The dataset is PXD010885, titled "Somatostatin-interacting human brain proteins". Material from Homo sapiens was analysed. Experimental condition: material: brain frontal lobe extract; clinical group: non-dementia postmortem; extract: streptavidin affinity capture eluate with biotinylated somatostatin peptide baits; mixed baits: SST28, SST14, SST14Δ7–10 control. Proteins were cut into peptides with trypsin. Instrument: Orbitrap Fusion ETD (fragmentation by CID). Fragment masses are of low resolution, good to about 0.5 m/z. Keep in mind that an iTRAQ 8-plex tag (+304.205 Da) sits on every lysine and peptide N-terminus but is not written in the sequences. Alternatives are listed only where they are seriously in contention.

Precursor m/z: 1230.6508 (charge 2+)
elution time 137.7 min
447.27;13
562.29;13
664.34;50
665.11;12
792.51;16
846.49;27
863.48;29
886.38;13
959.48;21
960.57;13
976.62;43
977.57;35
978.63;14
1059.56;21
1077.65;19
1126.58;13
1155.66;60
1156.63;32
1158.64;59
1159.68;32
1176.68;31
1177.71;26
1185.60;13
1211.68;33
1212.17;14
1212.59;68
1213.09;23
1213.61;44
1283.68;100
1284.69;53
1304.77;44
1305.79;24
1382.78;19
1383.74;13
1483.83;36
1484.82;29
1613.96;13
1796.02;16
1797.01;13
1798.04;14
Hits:
1) IMDQAITVGAPVIGLNDSGGAR at M+1 0.75
2) IMDQAITVGAPVIGLN[+0.9840]DSGGAR 0.10
Species: Homo sapiens
Assigned peaks (best match): 447.27 [y5+], 562.29 [y6+], 664.34 [b3+], 792.51 [b4+], 846.49 [y9+ or b5-NH3+], 863.48 [b5+], 959.48 [y10+], 960.57 [y10+ 13C], 976.62 [b6+], 1059.56 [b7-H2O+], 1077.65 [b7+], 1155.66 [y12+], 1156.63 [y12+ 13C], 1158.64 [b8-H2O+], 1159.68 [b8-H2O+ 13C], 1176.68 [b8+], 1177.71 [b8+ 13C], 1283.68 [y14+], 1284.69 [y14+ 13C], 1304.77 [b10+], 1305.79 [b10+ 13C], 1382.78 [y15+], 1383.74 [y15+ 13C], 1483.83 [y16+], 1484.82 [y16+ 13C], 1613.96 [b13+], 1796.02 [y19+], 1797.01 [y19+ 13C]